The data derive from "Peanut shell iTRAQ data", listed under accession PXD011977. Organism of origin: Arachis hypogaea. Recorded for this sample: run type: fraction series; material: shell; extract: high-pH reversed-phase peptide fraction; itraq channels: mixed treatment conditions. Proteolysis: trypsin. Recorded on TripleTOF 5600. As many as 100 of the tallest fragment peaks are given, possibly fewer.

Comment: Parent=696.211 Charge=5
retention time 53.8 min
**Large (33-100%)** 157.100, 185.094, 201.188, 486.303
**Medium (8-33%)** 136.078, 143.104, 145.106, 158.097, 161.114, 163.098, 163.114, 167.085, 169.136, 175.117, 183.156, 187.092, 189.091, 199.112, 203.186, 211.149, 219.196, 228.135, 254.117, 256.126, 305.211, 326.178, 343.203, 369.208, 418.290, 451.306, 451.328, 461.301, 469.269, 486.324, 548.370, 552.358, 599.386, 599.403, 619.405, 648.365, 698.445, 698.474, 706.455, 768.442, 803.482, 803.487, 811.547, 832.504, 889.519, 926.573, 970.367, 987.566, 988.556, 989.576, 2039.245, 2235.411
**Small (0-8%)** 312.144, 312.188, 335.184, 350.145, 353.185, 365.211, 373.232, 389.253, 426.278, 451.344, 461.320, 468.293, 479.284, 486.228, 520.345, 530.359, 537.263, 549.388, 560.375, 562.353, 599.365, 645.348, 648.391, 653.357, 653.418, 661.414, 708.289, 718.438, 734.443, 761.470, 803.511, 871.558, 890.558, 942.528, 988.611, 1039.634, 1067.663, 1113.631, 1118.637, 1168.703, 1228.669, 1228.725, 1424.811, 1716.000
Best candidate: [Acetyl]-AAAPSPSSVK[iTRAQ8plex]PVPLLK[iTRAQ8plex]DELDIVIPTIR (high, 99%)
PTMs: acetylation on the N-terminus, an iTRAQ 8-plex tag on K10 and an iTRAQ 8-plex tag on K16
Chemical formula: C145[13C]14H270N38[15N]2O45
Bond coverage: 16 of 26
From protein: UDP-arabinopyranose mutase (Ahy_A05g024137, A0A445D5H5)
Residues: 2-28
Protein's organism: Arachis hypogaea
Peak annotations:
y_1	175.117
b_2	185.094
a_3	228.135
b_3	256.126
whole tag	305.211
b_4	353.185
y_3	389.253
y_4-H2O	468.293
y_4-NH3	469.269
y_4	486.303
b_6	537.263
y_5	599.386
internal-SVK[iTRAQ8plex]	619.405
y_6	698.445
b_13²⁺	768.442
y_7	811.547
internal-PLLK[iTRAQ8plex]D	871.558
b_20³⁺	889.519
y_8	926.573
y_9	1039.634
y_10	1168.703
y_12	1716.000
y_15	2039.245